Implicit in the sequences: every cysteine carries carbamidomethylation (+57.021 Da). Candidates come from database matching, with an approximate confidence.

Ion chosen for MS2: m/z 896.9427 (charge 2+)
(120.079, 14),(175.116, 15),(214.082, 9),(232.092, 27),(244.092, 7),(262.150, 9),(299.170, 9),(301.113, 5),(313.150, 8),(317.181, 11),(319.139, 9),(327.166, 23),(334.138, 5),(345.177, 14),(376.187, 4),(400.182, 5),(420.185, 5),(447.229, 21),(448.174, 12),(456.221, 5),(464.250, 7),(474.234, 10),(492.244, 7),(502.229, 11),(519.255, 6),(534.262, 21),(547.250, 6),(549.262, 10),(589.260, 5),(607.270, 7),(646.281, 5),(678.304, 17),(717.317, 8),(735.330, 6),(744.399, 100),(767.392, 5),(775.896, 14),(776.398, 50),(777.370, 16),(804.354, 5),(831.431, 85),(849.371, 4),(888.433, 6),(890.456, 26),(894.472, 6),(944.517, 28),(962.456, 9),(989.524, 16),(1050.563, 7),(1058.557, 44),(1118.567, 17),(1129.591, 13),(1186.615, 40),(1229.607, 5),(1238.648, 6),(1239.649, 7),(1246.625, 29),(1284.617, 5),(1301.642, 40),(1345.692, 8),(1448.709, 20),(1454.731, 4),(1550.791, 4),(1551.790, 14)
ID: SGSLFDGANLSPLSGQSR
Assignment confidence: firm
Modifications: none
Precursor mass error: -2.4 ppm
Intensity explained: 65%
Bonds covered: 13 of 17
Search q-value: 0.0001
Precursor neutral mass: 1791.871 Da
Stretches of unproven order: S1-S3, P12-L13, G15-Q16
Peak labels: [(120.08, "F immonium"), (175.12, "y1"), (214.08, "b3-H2O"), (232.09, "b3"), (244.09, "internal DGA"), (262.15, "y2"), (299.17, "internal ANL"), (317.18, "a4"), (327.17, "b4-H2O"), (345.18, "b4"), (376.19, "internal LFD"), (447.23, "y4"), (464.25, "y9-NH3++"), (474.23, "b5-H2O"), (492.24, "b5"), (534.26, "y5"), (589.26, "b6-H2O"), (607.27, "b6"), (646.28, "b7-H2O"), (717.32, "b8-H2O"), (735.33, "b8"), (744.40, "y7"), (831.43, "y8"), (849.37, "b9"), (888.43, "precursor-NH3++"), (944.52, "y9"), (962.46, "b10"), (1058.56, "y10"), (1129.59, "y11"), (1186.62, "y12"), (1284.62, "y13-NH3"), (1301.64, "y13"), (1448.71, "y14")]

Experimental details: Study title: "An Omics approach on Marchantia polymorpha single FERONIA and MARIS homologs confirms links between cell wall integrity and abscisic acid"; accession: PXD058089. The specimen is from Marchantia polymorpha. Conditions of this sample: run type: fraction series; material: thallus with rhizoids; pooled conditions: Tak-1, Tak-2, Mpfer-1, Mpmri-1; extract: strong cation exchange fractionation; fraction: SCX fraction 7. The sample was digested using trypsin. Setup: Q Exactive Plus, HCD.